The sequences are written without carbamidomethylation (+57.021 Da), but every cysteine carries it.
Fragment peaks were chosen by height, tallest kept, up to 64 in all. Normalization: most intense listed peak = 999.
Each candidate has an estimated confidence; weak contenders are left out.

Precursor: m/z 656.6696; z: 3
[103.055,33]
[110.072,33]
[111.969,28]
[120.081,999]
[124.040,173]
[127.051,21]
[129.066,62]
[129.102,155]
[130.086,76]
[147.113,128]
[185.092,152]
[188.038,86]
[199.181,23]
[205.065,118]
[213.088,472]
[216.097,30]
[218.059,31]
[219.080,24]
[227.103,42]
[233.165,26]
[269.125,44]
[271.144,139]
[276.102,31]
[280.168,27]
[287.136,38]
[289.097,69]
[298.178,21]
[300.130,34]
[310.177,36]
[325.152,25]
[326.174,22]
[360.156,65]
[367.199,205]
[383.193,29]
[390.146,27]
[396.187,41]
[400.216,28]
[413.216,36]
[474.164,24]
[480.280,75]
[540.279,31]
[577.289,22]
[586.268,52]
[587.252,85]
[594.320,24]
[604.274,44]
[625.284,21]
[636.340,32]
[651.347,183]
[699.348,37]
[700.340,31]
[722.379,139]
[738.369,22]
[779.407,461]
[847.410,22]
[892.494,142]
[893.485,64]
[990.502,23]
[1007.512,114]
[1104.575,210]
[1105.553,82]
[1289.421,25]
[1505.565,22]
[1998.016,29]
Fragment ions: y1 (147.113) | y2 (310.177) | y3 (367.199) | y4 (480.280) | y5 (594.320) | y6 (651.347) | y6^2 (326.174) | y7 (722.379) | y8 (779.407) | y9 (892.494) | y10 (1007.512) | y11 (1104.575) | b2 (205.065) | b3 (276.102) | b4 (390.146) | b6 (604.274) | y1-H2O (129.102) | y1-NH3 (130.086) | y5-NH3 (577.289) | y10-NH3 (990.502) | b5-NH3 (474.164) | b6-CH4SO (540.279) | b6-H2O (586.268) | b6-NH3 (587.252) | b7-H2O (699.348) | b7-NH3 (700.340) | b8-NH3 (847.410) | GA internal (129.066) | PD-CO internal (185.092) | PD internal (213.088) | NT internal (216.097) | M(ox)A internal (219.080) | ANT-H2O internal (269.125) | ANT internal (287.136) | GAGN internal (300.130) | FPD internal (360.156) | PDLG internal (383.193) | Imm-F (120.081)
Suggested sequence: GM(ox)ANTLIFPDLGAGNIGYK
Estimated probability: 99%
Modifications: oxidation on M2 | Precursor error: +2.4 ppm | Matched intensity: 79% | Bond coverage: 15 of 18 | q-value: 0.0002 | Stretches of unproven order: G1-M2, T5-L6, I7-F8

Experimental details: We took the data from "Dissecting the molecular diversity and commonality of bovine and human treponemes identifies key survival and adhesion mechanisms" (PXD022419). Experimental condition: organism: Treponema pedis; material: cell pellet. Enzyme used for proteolysis: trypsin. Spectra from Q Exactive.